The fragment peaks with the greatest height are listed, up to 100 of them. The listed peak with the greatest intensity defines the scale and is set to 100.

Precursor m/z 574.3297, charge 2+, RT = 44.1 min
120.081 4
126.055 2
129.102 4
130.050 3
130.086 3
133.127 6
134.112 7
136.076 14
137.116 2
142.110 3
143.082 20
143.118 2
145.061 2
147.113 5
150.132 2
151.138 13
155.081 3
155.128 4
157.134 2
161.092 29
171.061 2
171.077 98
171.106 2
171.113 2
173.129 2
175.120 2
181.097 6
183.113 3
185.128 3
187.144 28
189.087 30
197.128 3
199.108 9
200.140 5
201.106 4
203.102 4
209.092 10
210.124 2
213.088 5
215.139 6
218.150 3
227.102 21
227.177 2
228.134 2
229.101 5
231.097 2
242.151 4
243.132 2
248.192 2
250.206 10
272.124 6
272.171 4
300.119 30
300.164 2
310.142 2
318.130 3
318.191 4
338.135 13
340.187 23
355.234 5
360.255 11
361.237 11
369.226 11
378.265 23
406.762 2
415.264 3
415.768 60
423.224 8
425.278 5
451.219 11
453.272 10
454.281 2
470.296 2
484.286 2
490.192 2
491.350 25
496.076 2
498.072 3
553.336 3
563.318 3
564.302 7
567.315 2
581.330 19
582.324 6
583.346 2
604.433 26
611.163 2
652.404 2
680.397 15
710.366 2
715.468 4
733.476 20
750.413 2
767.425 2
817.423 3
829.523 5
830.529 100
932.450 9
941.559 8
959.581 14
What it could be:
1) STEPELIQVK(+4) [99%]
Modified residues: a SILAC label on K10; Intensity explained: 70%; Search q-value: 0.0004; Taxon: Homo sapiens; Precursor neutral mass: 1146.645 Da; Order taken from the database: S1-T2
Ions assigned: 133.127 = y1-H2O; 134.112 = y1-NH3; 151.138 = y1; 161.092 = a2; 171.077 = b2-H2O; 189.087 = b2; 199.108 = int(EP-CO); 200.140 = int(QV-CO); 203.102 = int(TE-CO); 209.092 = int(EP-H2O); 213.088 = int(TE-H2O); 215.139 = int(EL-CO); 227.102 = int(EP); 227.177 = int(LI); 228.134 = int(QV); 231.097 = int(TE); 242.151 = int(IQ); 243.132 = int(EL); 250.206 = y2; 300.119 = b3-H2O; 318.130 = b3; 340.187 = int(PEL); 355.234 = int(LIQ); 360.255 = y3-H2O; 361.237 = y3-NH3; 378.265 = y3; 406.762 = y7-H2O++; 415.768 = y7++; 453.272 = int(PELI); 491.350 = y4; 581.330 = int(PELIQ); 604.433 = y5; 680.397 = int(PELIQV); 715.468 = y6-H2O; 733.476 = y6; 830.529 = y7; 941.559 = y8-H2O

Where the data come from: Taxonomy: Homo sapiens. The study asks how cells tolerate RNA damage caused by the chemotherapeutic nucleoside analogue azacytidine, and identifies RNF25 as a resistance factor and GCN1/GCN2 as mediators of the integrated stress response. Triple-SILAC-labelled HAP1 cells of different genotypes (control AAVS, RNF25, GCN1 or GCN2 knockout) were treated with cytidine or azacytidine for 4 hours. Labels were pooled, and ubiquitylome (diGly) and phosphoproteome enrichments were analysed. Digestion: trypsin. Fragmentation by HCD; spectra measured on Q Exactive Plus.